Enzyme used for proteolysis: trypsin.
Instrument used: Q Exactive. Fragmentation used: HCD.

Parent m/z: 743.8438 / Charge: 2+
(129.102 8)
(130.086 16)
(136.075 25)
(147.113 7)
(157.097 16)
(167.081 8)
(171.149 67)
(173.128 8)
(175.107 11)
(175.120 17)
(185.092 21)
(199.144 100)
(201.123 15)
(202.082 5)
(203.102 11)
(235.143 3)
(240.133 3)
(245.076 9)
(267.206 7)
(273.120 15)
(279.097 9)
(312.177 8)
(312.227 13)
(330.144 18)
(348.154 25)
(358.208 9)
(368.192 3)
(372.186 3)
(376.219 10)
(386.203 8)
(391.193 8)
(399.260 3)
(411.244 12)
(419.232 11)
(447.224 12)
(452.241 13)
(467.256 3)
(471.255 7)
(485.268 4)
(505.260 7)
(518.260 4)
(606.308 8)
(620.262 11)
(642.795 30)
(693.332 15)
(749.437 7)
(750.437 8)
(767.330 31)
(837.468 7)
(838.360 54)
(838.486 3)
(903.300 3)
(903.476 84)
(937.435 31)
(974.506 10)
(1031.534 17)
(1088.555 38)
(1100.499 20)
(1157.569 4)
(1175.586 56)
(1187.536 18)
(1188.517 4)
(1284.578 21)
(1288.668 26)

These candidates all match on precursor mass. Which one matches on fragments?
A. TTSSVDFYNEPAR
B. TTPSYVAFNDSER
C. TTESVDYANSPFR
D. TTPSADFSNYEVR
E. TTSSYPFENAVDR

Candidate B, TTPSYVAFNDSER. The b and y ions that match come to 5 for A, 11 for B, 6 for C, 7 for D and 5 for E.

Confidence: 99%
Labelled peaks:
imm(Y)	136.08
a2	175.11
y1	175.12
b2-H2O	185.09
b2	203.10
internal PSY-H2O	330.14
internal PSY	348.15
y3	391.19
internal PSYV	447.22
internal PSYVA	518.26
y5	620.26
y11++	642.80
y6	767.33
y7	838.36
y8	937.44
y9	1100.50
y10	1187.54
y11	1284.58
Probably mixed in: VVLSGGAPLSTETQK (2+), giving y1 147.11, b2 199.14, b3 312.23, y3 376.22, b4 399.26, y4 505.26, y5 606.31, y8 903.48, y10 1031.53, y11 1088.56, y12 1175.59, y13 1288.67